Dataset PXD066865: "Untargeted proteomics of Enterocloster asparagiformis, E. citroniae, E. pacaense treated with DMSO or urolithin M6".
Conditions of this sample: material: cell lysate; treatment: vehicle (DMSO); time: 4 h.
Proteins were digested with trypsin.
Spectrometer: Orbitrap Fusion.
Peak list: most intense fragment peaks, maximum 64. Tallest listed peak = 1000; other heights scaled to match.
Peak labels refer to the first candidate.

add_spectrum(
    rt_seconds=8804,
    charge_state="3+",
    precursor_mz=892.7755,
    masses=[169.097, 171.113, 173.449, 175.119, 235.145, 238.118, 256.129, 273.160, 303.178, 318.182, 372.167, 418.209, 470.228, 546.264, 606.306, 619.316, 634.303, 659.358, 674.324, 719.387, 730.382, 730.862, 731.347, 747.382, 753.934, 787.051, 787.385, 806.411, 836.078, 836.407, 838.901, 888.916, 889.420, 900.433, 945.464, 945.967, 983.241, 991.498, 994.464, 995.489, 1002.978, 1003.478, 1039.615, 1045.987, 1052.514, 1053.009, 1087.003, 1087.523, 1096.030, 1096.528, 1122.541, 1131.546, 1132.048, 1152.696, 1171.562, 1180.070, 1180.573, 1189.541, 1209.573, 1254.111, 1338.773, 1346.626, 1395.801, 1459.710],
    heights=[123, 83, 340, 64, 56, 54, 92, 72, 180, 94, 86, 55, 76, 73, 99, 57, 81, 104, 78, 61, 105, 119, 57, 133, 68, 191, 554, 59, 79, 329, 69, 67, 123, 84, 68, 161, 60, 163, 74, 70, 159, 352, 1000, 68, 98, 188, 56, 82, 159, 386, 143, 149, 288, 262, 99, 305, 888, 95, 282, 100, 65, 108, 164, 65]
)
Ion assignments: 171.11 -> b2; 175.12 -> y1; 238.12 -> int. PAS-H2O; 256.13 -> int. PAS; 303.18 -> y3; 318.18 -> b3; 418.21 -> y4; 470.23 -> int. PASVD; 546.26 -> y5; 659.36 -> y6; 787.05 -> y22+++; 806.41 -> y7; 836.08 -> y23+++; 888.92 -> y16++; 889.42 -> y16++ isotope; 945.46 -> y17++; 991.50 -> y9; 994.46 -> y18-NH3++; 1002.98 -> y18++; 1003.48 -> y18++ isotope; 1052.51 -> y19++; 1053.01 -> y19++ isotope; 1087.52 -> y20-NH3++; 1096.03 -> y20++; 1096.53 -> y20++ isotope; 1122.54 -> y10; 1131.55 -> y21++; 1132.05 -> y21++ isotope; 1171.56 -> y22-NH3++; 1180.07 -> y22++; 1209.57 -> y11; 1346.63 -> y12; 1459.71 -> y13
Best match: GIFPASVDLTTDLHSMGQFIQDGAR (very high)
Elemental formula: C117H182N32O38S
Monoisotopic mass: 2675.3014 Da
Intensity explained: 45%
Bond coverage: 19 of 24
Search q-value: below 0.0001
Source protein: Glucose-6-phosphate isomerase (pgi, C0CUR2)
Order not shown by the fragments: G1-I2, T10-D12, G17-Q18, G23-A24